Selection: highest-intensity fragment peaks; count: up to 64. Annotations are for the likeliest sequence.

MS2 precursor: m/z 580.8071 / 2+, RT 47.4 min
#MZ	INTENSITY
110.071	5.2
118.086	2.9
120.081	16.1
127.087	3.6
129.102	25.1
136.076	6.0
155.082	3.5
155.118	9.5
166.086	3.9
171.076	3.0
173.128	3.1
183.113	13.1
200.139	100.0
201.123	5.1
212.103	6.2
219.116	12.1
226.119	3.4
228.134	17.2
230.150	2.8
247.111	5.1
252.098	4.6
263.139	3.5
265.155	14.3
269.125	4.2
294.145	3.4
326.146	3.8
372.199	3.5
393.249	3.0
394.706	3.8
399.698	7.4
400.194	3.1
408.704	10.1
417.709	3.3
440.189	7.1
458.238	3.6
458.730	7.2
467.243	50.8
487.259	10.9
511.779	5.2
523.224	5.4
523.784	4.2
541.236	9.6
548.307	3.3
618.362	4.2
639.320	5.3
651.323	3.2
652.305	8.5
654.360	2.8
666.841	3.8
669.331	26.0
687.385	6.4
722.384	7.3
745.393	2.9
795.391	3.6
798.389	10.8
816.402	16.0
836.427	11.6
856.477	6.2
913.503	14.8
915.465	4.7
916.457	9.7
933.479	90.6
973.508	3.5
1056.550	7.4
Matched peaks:
  118.09 y1 +V
  265.16 y2 +F
  393.25 y3 +K
  722.38 y6 +NNT
  836.43 y7 +N
  933.48 y8 +P
  467.24 y8^2
  523.78 y9^2 +L
  228.13 b2 +NL
  915.47 y8-H2O
  916.46 y8-NH3
  458.24 y8-H2O^2
  458.73 y8-NH3^2
  200.14 a2
  212.10 int(PN)
  230.15 int(TK)
  326.15 int(PNN)
  440.19 int(PNNN)
  541.24 int(PNNNT)
  669.33 int(PNNNTK)
  120.08 immonium F
Assignment: NLPNNNTKFV (very high)
Formula: C51H81N15O16; Calculated mass: 1159.5986 Da; Mass error: +0.9 ppm; Intensity explained: 59%; Backbone bonds with an ion: 7 of 9; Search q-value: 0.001; Species: Homo sapiens; Residues whose order the peaks leave open: N5-T7

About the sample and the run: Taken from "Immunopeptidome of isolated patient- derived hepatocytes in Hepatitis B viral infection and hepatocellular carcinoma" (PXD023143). The sample was obtained from Homo sapiens. Sample conditions: extract: HLA-I bound peptides (immunoprecipitation). Protease digestion: not performed. MS2 spectra: HCD, acquired on Orbitrap Fusion Lumos.